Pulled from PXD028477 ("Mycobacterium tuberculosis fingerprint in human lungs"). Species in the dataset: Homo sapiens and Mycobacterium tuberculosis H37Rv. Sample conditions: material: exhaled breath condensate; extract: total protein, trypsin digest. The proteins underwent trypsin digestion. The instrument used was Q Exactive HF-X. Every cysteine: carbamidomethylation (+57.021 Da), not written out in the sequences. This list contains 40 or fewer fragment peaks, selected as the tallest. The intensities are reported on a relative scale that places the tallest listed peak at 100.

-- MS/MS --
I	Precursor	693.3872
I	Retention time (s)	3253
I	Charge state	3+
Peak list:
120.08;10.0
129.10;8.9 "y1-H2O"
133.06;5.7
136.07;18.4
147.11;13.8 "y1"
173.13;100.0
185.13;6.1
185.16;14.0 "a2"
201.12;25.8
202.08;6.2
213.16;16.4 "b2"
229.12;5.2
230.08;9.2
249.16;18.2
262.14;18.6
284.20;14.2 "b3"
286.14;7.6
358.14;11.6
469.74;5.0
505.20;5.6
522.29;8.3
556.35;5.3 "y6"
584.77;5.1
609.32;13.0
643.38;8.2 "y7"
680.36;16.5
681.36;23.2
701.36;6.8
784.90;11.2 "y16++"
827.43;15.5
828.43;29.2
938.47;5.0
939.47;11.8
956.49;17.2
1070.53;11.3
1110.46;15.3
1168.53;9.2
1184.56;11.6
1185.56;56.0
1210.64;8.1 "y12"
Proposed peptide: VLALLGDSVTTDHISPAGAIK
Confidence: strong
Precursor mass error: -1.0 ppm
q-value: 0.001
Protein: Aconitate hydratase A (acn, O53166)
Organism: Mycobacterium tuberculosis
Order taken from the database: V1-L2, G6-V9, T10-I14, P16-I20